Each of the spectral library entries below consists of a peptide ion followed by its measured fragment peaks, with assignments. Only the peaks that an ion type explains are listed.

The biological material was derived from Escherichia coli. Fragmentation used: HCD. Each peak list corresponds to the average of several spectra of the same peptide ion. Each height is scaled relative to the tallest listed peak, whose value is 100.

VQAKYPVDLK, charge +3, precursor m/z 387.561
> 84.046 6.8% <Q-NH3 immonium>
> 84.082 25.2% <K-NH3 immonium>
> 86.098 100.0% <L/I immonium>
> 129.103 62.6% <y1-H2O>
> 130.087 12.4% <y1-NH3>
> 136.077 19.3% <Y immonium>
> 147.114 28.9% <y1>
> 200.141 9.7% <a2>
> 211.109 4.7% <b2-NH3>
> 228.136 7.7% <b2>
> 260.199 26.8% <y2>
> 312.157 11.1% <internal PVD>
> 360.200 7.2% <internal YPV>
> 375.228 8.0% <y3>
> 475.226 4.9% <internal YPVD>
> 522.303 5.7% <y9-H2O++>
> 522.797 6.6% <y9-NH3++>
> 571.351 19.7% <y5>
> 734.413 10.9% <y6>
Confidence: 0.99

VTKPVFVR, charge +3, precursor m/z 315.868
> 70.066 27.0% <P immonium>
> 72.081 100.0% <V immonium>
> 84.081 21.0% <K-NH3 immonium>
> 120.081 25.4% <F immonium>
> 158.092 6.4% <y1-NH3>
> 169.133 18.4% <internal PV-CO>
> 173.129 4.4% <a2>
> 175.119 42.3% <y1>
> 197.128 11.1% <internal PV>
> 212.139 7.8% <internal TK-H2O>
> 230.150 12.8% <internal TK>
> 274.187 10.8% <y2>
> 309.193 16.4% <y5++>
> 344.197 6.2% <internal PVF>
> 404.229 4.8% <y3-NH3>
> 421.256 23.2% <y3>
> 520.324 10.2% <y4>
> 600.351 4.1% <y5-NH3>
> 617.377 98.5% <y5>
Confidence: 0.99

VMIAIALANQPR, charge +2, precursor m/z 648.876
> 175.119 100.0% <y1>
> 203.121 41.2% <a2>
> 231.116 59.5% <b2>
> 272.172 22.6% <y2>
> 316.169 14.0% <internal MIA>
> 344.200 22.7% <b3>
> 415.237 20.3% <b4>
> 514.273 18.5% <y4>
> 585.310 34.7% <y5>
> 698.393 33.9% <y6>
> 769.431 60.4% <y7>
> 882.515 22.6% <y8>
> 953.552 23.8% <y9>
Confidence: 0.99

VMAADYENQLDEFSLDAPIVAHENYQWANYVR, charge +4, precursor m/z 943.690
> 284.124 10.7% <internal DAP>
> 302.154 22.7% <b3>
> 310.213 16.7% <internal PIV>
> 316.151 16.7% <internal SLD>
> 463.219 8.2% <internal FSLD>
> 471.220 10.3% <internal NQLD>
> 488.219 16.8% <b5>
> 551.294 13.5% <y4>
> 622.332 21.6% <y5>
> 651.281 14.7% <b6>
> 740.343 22.9% <y11++>
> 775.862 15.9% <y12++>
> 780.325 18.7% <b7>
> 808.412 25.6% <y6>
> 825.396 19.7% <y13++>
> 894.367 9.8% <b8>
> 921.955 11.5% <y15-NH3++>
> 930.465 100.0% <y15++>
> 936.471 16.3% <y7>
> 965.984 57.5% <y16++>
> 1022.424 28.4% <b9>
> 1023.500 66.9% <y17++>
> 1080.038 28.1% <y18++>
> 1099.535 14.5% <y8>
> 1123.559 50.1% <y19++>
> 1135.509 16.6% <b10>
> 1197.089 16.9% <y20++>
> 1213.577 28.4% <y9>
> 1250.538 15.2% <b11>
> 1319.125 14.4% <y22++>
> 1342.622 34.8% <y10>
> 1379.579 17.3% <b12>
> 1479.679 46.4% <y11>
> 1550.718 44.2% <y12>
> 1649.781 14.7% <y13>
> 1859.919 10.8% <y15>
Confidence: 0.99

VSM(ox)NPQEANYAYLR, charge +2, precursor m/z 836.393
> 101.071 8.3% <Q immonium>
> 175.119 24.1% <y1>
> 226.119 9.2% <internal PQ>
> 235.075 12.1% <internal SM(ox)>
> 262.086 19.8% <internal M(ox)N>
> 288.203 12.4% <y2>
> 297.120 20.5% <internal EAN-H2O>
> 315.130 12.9% <internal EAN>
> 349.117 15.6% <internal SM(ox)N>
> 420.192 8.4% <a4>
> 448.185 17.6% <b4>
> 451.267 17.1% <y3>
> 522.304 15.4% <y4>
> 604.296 9.9% <y10-NH3++>
> 612.804 36.9% <y10++>
> 685.369 11.0% <y5>
> 799.411 23.7% <y6>
> 870.447 44.5% <y7>
> 999.490 32.6% <y8>
> 1127.547 14.6% <y9>
> 1224.600 100.0% <y10>
> 1338.644 23.5% <y11>
Confidence: 0.99